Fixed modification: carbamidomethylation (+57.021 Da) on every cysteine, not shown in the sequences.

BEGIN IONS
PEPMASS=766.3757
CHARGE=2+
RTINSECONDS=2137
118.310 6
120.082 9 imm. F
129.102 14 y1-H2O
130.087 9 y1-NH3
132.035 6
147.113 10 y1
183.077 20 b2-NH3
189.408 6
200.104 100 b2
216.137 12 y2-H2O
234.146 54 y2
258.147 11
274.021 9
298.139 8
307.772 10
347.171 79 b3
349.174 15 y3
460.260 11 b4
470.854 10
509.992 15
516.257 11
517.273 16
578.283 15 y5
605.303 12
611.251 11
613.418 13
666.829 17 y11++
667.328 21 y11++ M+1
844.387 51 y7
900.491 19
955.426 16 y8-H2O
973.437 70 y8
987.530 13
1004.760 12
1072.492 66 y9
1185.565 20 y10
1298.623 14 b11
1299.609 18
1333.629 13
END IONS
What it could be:
* AQFLVEHETQDSK: 99%
PTMs: none
Formula: C66H102N18O24
Theoretical neutral mass: 1530.7314 Da
Precursor error: +3.5 ppm
Matched intensity: 74%
Bonds covered: 9 of 12
Protein: Protein tyrosine phosphatase domain-containing protein 1 (PTPDC1, A2A3K4)
Order not shown by the fragments: A1-Q2, H7-E8, T9-Q10

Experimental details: Source organism: Homo sapiens. Proteins were cut into peptides with trypsin. Fragmentation technique: HCD.